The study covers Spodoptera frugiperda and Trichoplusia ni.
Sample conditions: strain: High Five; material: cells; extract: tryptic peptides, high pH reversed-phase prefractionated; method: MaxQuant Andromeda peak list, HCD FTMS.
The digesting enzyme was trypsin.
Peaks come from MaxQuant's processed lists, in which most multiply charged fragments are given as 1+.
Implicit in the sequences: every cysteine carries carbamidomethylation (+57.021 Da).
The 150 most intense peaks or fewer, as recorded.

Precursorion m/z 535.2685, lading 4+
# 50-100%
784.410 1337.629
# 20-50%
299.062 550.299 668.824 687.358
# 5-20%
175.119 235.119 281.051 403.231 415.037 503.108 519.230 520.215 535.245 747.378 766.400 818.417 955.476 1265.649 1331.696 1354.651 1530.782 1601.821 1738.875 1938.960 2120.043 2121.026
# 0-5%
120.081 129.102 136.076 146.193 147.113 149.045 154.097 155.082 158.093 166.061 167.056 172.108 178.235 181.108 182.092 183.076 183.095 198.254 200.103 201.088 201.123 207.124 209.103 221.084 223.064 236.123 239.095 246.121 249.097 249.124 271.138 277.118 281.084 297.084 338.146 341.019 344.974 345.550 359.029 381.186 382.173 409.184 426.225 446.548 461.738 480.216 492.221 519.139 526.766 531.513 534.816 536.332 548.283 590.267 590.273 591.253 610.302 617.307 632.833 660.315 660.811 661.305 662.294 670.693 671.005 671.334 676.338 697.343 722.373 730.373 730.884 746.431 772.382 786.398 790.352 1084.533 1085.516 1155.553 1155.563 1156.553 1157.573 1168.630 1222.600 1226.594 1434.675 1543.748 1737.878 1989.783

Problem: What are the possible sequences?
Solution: QAAEHAAQYLRDPHFLDR
Estimated confidence: confident, 98%

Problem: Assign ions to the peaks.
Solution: b12-NH3 at 1337.629 | y6 at 784.410 | y5 at 687.358 | y4 at 550.299 | b12-H2O²⁺ at 668.824 | y12 at 1530.782 | PH internal at 235.119 | b12 at 1354.651 | y13 at 1601.821 | y14 at 1738.875 | y16 at 1938.960 | y3 at 403.231 | y1 at 175.119 | b5-H2O at 519.230 | y10 at 1331.696 | y6-H2O at 766.400 | b5-NH3 at 520.215 | y11²⁺ at 730.373 | b4-H2O at 382.173 | PH-CO internal at 207.124 | b7-H2O at 661.305 | b6-NH3 at 591.253 | b13-NH3 at 1434.675 | imm. F at 120.081 | b7-NH3 at 662.294 | PHFLD internal at 610.302 | YLRD internal at 548.283 | a2 at 172.108 | b6-H2O at 590.267 | b2-H2O at 182.092 | b11-NH3 at 1222.600 | b8-NH3 at 790.352 | b3 at 271.138 | y9 at 1168.630 | AEH internal at 338.146 | PH internal 13C at 236.123 | HA internal at 209.103 | imm. Y at 136.076 | b2 at 200.103 | b2-NH3 at 183.076 | AE internal at 201.088 | y1-NH3 at 158.093 | AAEH internal at 409.184 | b2-H2O 13C at 183.095 | HA-CO internal at 181.108

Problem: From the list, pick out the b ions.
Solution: b2, b3 and b12.

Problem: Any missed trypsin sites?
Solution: 1 skipped, after R11.

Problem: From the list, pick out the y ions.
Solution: y1, y3, y4, y5, y6, y9, y10, y11, y12, y13, y14 and y16.

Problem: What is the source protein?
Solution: E1 ubiquitin-activating enzyme (LOC118269427, A0A2H1X2R9, Spodoptera frugiperda), residues 647 to 664 (not unique: other genes encoding it, 1).